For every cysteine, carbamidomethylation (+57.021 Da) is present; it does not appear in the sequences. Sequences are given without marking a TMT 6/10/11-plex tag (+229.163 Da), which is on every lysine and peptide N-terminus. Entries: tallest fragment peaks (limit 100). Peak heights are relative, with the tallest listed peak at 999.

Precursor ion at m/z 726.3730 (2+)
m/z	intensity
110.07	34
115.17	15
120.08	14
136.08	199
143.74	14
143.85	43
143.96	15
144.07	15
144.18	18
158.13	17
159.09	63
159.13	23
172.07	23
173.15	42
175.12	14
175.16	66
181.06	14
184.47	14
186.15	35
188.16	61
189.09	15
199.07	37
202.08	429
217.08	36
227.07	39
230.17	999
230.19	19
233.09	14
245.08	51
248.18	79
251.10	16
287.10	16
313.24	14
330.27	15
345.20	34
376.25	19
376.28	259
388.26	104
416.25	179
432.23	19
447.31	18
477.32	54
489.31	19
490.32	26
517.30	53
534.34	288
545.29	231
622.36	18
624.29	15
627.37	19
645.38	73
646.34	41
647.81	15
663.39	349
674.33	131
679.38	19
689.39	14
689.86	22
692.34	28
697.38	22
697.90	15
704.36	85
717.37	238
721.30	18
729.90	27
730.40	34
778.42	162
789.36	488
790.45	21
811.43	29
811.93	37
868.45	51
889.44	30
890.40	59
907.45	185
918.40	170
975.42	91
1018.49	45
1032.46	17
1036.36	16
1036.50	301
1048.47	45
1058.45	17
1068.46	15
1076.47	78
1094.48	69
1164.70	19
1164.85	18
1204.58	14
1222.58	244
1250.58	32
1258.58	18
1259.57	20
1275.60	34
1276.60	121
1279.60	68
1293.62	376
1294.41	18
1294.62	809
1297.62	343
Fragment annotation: Imm-W 159.09; internal-ED-28 217.08; internal-ED-18 227.07; cleaved tag 230.17; internal-ED 245.08; y1 376.28; a1 388.26; b1 416.25; y2 477.32; a2 517.30; y3 534.34; b2 545.29; y4-18 645.38; a3 646.34; y4 663.39; b3 674.33; p-18^2 717.37; y5 778.42; b4 789.36; y6-18 889.44; a5 890.40; y6 907.45; b5 918.40; b6 975.42; y7-18 1018.49; y7 1036.50; a7 1048.47; b7-18 1058.45; b7 1076.47
Possible peptides:
#1 WEEDEGTK 99%
PTMs: only the fixed ones | Chemical formula: C58[13C]8H100N12[15N]2O22 | Theoretical neutral mass: 1450.7346 Da | Precursor mass error: -2.1 ppm | Intensity explained: 54% | Bond coverage: 7 of 7 | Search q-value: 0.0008 | Neutral mass: 1450.731 Da

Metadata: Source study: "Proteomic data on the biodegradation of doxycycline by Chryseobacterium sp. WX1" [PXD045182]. The biological material was derived from Chryseobacterium sp. P567. Experimental condition: strain: WX1; material: cells; time: 24 h; medium: doxycycline degradation medium. Digestion protease: trypsin. Acquired on Orbitrap Exploris 480 with HCD.